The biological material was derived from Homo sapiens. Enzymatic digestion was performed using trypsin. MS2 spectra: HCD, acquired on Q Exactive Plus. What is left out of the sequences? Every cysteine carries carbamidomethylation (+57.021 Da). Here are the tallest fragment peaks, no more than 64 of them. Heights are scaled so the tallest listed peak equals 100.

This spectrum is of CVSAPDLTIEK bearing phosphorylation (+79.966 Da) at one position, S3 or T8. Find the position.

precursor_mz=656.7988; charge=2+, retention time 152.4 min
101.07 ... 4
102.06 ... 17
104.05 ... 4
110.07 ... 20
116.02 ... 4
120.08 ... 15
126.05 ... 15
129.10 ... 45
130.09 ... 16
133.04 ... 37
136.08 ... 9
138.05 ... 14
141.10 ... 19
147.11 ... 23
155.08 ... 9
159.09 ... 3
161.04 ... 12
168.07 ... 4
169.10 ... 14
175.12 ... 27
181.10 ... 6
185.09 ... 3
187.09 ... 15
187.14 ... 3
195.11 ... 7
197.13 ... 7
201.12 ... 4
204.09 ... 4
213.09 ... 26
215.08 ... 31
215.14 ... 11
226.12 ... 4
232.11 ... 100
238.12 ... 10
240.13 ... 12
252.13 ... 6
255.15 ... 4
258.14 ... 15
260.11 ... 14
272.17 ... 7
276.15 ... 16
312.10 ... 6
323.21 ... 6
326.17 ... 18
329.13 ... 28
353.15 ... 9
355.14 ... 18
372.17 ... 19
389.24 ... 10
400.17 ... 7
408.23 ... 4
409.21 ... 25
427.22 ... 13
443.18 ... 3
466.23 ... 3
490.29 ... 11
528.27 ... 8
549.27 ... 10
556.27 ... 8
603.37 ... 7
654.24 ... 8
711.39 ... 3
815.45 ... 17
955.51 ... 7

The location is S3: CVS[Phospho]APDLTIEK. Modification at S3 explains y4+ at 490.29, y5+ at 603.37 and y7+ at 815.45; modification at T8 does not.

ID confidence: almost certain
Ion assignments:
m/z 102.06: immonium E
m/z 129.10: y1-H2O+
m/z 130.09: y1-NH3+
m/z 133.04: a1+
m/z 147.11: y1+
m/z 232.11: a2+
m/z 258.14: y2-H2O+
m/z 260.11: b2+
m/z 276.15: y2+
m/z 326.17: int. PDL
m/z 329.13: b3-H3PO4+
m/z 389.24: y3+
m/z 400.17: b4-H3PO4+
m/z 408.23: y7++
m/z 427.22: int. PDLT
m/z 490.29: y4+
m/z 603.37: y5+
m/z 815.45: y7+
m/z 955.51: y9-H3PO4+